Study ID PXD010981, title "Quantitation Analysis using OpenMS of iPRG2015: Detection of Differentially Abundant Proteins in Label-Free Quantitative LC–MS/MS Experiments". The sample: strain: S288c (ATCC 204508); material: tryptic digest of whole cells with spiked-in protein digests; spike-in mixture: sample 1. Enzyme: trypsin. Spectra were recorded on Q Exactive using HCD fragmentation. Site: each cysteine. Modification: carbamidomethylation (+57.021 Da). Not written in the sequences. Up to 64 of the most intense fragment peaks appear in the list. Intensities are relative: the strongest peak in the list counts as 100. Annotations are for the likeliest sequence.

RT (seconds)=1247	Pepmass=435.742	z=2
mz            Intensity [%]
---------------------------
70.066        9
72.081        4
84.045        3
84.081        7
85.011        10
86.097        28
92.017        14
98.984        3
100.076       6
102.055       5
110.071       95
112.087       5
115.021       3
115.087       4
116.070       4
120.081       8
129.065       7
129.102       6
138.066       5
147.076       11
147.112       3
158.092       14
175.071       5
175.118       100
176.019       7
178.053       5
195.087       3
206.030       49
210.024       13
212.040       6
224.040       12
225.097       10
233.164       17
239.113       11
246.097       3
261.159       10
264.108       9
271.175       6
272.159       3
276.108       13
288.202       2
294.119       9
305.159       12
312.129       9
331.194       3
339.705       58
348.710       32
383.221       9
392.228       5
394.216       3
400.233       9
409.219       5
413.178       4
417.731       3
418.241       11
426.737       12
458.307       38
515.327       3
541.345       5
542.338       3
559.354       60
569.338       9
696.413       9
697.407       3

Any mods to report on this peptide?
No modification to report.

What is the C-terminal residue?
It is arginine (R).

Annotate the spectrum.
{"y1": 175.118, "y2": 288.202, "y4": 458.307, "y5": 559.354, "y6": 696.413, "y6++": 348.710, "y7++": 392.228, "b2": 175.071, "b3": 312.129, "b4": 413.178, "y1-NH3": 158.092, "y2-NH3": 271.175, "y5-H2O": 541.345, "y6-H2O++": 339.705, "y7-H2O++": 383.221, "b3-H2O": 294.119, "a2": 147.076, "parent-H2O++": 426.737, "int SH": 225.097, "int HT": 239.113, "int TGL": 272.159, "int HTGL": 409.219, "Imm-L/I": 86.097, "Imm-H": 110.071, "Imm-R-NH3": 112.087}

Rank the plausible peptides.
SSHTGLIR (confidence 99%)

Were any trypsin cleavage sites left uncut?
Zero missed sites.

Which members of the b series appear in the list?
b2, b3 and b4.